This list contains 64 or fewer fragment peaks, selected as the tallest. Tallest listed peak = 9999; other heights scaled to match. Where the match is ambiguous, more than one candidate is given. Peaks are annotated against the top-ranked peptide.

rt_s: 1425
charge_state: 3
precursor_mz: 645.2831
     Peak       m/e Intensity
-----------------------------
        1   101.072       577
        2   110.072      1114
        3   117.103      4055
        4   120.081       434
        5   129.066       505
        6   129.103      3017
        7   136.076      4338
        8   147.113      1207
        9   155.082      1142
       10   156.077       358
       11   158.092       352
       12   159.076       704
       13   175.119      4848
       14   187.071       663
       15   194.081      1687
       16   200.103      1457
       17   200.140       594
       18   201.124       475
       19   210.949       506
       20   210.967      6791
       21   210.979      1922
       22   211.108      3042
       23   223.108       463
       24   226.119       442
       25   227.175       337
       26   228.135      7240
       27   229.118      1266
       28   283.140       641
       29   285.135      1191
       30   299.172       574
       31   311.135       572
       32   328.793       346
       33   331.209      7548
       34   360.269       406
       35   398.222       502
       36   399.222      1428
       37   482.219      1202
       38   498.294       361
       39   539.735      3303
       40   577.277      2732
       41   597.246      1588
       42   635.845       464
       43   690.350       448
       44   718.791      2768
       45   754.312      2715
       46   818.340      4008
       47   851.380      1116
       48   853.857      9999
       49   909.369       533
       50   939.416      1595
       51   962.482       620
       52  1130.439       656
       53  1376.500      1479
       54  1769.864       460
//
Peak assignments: {"101.072": "Q immonium", "129.066": "internal-AG", "158.092": "y1-NH3", "159.076": "internal-AD-CO", "175.119": "y1", "187.071": "internal-AD", "200.103": "internal-QA", "200.140": "a2", "211.108": "b2-NH3", "228.135": "b2", "299.172": "b3", "331.209": "y3", "482.219": "y8(2+)", "539.735": "y9(2+)", "577.277": "y5", "597.246": "y10(2+)", "718.791": "y13(2+)", "754.312": "y14(2+)", "818.340": "y16(2+)", "853.857": "y17(2+)", "909.369": "y18-NH3(2+)"}
Top hit: VQAGAAGADDDRDDMDGVR 0.99
Precursor mass error: +2.2 ppm
Share of listed intensity explained: 58%
Cleavages seen: 10 of 18
Precursor neutral mass: 1932.827 Da
Order not shown by the fragments: V1-Q2, G4-A5, G7-D9, R12-D14, M15-D16, G17-V18

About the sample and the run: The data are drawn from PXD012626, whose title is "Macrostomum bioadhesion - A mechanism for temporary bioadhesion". The sample material stems from Macrostomum lignano. Cleavage enzyme: trypsin. Instrument = Q Exactive; fragmentation = HCD.